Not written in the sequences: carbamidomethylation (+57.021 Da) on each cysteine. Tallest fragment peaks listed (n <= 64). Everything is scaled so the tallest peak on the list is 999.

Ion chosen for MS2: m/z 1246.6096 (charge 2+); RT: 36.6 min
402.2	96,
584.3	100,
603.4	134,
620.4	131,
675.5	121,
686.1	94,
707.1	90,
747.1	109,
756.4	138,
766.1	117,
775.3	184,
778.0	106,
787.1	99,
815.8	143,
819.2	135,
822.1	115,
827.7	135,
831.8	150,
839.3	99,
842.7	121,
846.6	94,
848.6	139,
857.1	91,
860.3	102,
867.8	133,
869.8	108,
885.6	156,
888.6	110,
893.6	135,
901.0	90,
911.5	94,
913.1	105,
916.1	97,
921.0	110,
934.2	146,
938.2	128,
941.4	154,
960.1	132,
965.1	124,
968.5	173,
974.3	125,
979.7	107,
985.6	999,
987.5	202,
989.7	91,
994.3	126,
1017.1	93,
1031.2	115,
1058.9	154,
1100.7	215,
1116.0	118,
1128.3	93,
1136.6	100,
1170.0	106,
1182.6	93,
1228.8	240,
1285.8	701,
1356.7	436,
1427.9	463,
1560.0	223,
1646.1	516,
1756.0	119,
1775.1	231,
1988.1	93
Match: AFSAGADVQSMAAGGADPITAVELSR
Est. probability: 99%
Mods: none | Error: +1.3 ppm | Intensity explained: 42% | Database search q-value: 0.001 | Precursor neutral mass: 2491.205 Da
Peak annotations: [(985.6, "y9+"), (1285.8, "y13+"), (1646.1, "y17+"), (1427.9, "y15+"), (1356.7, "y14+"), (1228.8, "y12+"), (1100.7, "y10+"), (968.5, "y9-NH3+"), (603.4, "y5+"), (620.4, "b7+"), (1756.0, "y18-H2O+"), (888.6, "y8+"), (1136.6, "b12+"), (1988.1, "y20+")]

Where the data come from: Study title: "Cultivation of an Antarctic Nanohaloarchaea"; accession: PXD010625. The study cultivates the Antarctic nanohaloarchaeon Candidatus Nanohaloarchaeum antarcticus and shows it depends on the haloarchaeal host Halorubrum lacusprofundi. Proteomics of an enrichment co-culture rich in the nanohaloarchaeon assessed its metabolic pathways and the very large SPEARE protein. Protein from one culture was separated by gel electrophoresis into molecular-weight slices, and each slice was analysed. The sample: run type: fraction series; organism: Candidatus Nanohaloarchaeum antarcticus with Halorubrum lacusprofundi (enrichment co-culture); material: cells (whole cell protein extract); extract: SDS-PAGE gel slice, in-gel trypsin digest; fraction: gel slice above 315 kDa. The digestion used trypsin. For these measurements the instrument was Orbitrap Fusion Lumos. MS2 resolution: low (0.5 m/z tolerance).